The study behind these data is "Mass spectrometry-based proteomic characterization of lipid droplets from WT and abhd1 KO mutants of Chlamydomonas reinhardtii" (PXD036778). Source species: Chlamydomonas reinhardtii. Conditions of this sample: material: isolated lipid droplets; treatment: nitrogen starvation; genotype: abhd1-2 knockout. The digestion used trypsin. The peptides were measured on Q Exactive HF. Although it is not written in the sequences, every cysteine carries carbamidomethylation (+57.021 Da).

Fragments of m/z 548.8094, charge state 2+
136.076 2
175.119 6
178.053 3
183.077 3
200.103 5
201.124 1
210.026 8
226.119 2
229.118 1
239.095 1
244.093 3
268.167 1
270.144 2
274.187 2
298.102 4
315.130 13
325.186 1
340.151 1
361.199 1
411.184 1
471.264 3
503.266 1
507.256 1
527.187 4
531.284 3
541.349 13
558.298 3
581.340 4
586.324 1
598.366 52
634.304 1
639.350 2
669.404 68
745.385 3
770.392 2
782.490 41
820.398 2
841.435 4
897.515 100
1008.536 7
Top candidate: AQDLAGPAVVR (high)
Modifications: none; Molecular formula: C47H81N15O15; Matched intensity: 85%; Bonds covered: 7 of 10; Protein match: DUF676 domain-containing protein (CHLRE_05g233850v5, A0A2K3DRS6); Position in protein: 911-921; Protein's organism: Chlamydomonas reinhardtii; Observed mass: 1095.604 Da; Residues the ladder does not order: A1-Q2, P7-V9
Fragment annotation:
ion	m/z
y9	897.515
y7	669.404
y6	598.366
y8	782.490
b3	315.130
y5	541.349
y1	175.119
b2	200.103
y6-NH3	581.340
b3-NH3	298.102
b2-NH3	183.077
internal-QD	244.093
y2	274.187
internal-AGP	226.119
internal-PAV	268.167
internal-DL	229.118
internal-DL-CO	201.124
b4-NH3	411.184
internal-GPAV	325.186